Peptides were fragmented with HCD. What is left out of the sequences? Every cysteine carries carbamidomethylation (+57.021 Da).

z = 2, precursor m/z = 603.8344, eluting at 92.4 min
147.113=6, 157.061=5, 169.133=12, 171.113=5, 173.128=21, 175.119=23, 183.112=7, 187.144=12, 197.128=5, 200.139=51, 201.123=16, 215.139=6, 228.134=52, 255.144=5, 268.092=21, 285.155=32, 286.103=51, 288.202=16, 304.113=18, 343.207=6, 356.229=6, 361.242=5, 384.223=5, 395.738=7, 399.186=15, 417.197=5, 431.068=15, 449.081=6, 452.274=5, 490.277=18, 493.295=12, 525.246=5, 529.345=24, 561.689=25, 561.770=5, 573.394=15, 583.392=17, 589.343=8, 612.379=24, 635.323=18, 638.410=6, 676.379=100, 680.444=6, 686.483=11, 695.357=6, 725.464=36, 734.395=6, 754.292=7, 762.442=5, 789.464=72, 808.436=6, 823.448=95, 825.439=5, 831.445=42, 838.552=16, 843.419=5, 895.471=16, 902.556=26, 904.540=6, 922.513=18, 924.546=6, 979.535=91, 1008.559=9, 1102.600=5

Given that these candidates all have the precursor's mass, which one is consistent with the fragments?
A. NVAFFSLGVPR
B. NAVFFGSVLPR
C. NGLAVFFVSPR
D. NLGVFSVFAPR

NLGVFSVFAPR, candidate D. b and y ion matches: 3 for A, 3 for B, 3 for C and 11 for D.

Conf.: almost certain
Peak assignments: 171.113 [LG internal], 175.119 [y1], 200.139 [a2], 228.134 [b2], 255.144 [y2-NH3], 285.155 [b3], 343.207 [y3], 356.229 [a4], 384.223 [b4], 490.277 [y4], 589.343 [y5], 676.379 [y6], 823.448 [y7], 922.513 [y8], 979.535 [y9]